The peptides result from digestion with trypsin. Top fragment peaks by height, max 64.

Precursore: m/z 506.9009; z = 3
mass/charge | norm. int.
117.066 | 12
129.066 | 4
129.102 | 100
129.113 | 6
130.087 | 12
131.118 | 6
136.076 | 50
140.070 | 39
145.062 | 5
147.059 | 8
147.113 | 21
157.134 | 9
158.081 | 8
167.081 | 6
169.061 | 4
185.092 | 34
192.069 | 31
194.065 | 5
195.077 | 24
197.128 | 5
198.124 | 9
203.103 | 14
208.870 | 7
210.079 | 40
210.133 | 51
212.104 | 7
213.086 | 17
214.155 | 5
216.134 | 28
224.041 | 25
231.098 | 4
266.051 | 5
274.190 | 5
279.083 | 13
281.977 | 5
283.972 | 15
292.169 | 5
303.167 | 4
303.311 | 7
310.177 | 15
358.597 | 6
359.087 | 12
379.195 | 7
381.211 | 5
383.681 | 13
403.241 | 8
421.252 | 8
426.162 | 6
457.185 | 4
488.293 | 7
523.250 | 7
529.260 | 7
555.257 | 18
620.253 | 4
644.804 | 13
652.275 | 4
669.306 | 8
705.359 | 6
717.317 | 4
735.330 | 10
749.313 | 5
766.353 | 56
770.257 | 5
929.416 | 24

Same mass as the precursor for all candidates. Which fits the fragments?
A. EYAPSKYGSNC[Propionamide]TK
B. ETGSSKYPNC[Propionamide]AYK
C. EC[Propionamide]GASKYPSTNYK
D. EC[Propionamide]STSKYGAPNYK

The answer is B. Matches among the b and y ions: 1 for A, 11 for B, 2 for C and 2 for D.

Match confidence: 99%
Fragment matches: 129.102 [y1-H2O]; 766.353 [y6]; 136.076 [imm Y]; 929.416 [y7]; 147.113 [y1]; 555.257 [y4]; 213.086 [b2-H2O]; 310.177 [y2]; 203.103 [a2]; 644.804 [y11(2+)]; 383.681 [y6(2+)]; 130.087 [y1-NH3]; 735.330 [b7-H2O]; 669.306 [y5]; 379.195 [int(SKY)]; 529.260 [y8(2+)]; 381.211 [y3]; 620.253 [int(PNC[Propionamide]AY)]; 652.275 [y5-NH3]; 303.167 [int(SSK)]; 457.185 [int(PNC[Propionamide]A)]; 231.098 [b2]